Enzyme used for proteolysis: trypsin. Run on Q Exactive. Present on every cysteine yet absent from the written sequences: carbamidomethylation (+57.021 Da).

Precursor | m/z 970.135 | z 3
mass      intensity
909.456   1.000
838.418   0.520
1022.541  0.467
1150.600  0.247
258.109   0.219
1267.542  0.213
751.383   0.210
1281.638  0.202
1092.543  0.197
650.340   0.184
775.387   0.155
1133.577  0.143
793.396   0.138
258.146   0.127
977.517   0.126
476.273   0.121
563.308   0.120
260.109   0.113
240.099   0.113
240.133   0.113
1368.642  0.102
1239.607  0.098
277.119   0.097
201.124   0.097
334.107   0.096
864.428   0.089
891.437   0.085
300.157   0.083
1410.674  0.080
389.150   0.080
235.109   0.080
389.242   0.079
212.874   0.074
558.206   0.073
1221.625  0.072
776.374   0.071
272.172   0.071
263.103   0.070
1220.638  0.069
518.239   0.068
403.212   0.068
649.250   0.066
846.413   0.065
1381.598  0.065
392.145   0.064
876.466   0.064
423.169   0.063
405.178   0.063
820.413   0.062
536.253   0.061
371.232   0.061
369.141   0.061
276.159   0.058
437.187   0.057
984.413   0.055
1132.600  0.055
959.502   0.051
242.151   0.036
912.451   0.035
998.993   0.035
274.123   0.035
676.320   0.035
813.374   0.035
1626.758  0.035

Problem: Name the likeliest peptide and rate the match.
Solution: EKLCYVALDFEQEM(+15.99)RTAASSSSLEK [probable]

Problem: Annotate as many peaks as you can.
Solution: [(240.133, "b(2)-H2O"), (258.146, "b(2)"), (276.159, "y(2)"), (300.157, "internal ALD"), (371.232, "b(3)"), (389.242, "y(3)"), (392.145, "internal DFE"), (405.178, "internal FEQ"), (423.169, "internal CYV"), (437.187, "internal LCY"), (476.273, "y(4)"), (536.253, "internal LCYV"), (563.308, "y(5)"), (650.340, "y(6)"), (676.320, "b(5)-H2O"), (775.387, "b(6)-H2O"), (776.374, "b(6)-NH3"), (793.396, "b(6)"), (813.374, "b(13)++"), (846.413, "b(7)-H2O"), (864.428, "b(7)"), (959.502, "b(8)-H2O"), (977.517, "b(8)"), (1092.543, "b(9)"), (1239.607, "b(10)"), (1368.642, "b(11)")]

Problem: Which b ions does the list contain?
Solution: b2, b3, b6, b7, b8, b9, b10, b11 and b13.

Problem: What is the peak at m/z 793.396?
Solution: That peak, m/z 793.396, is b(6): the first 6 residues (EKLCYV), charge 1+.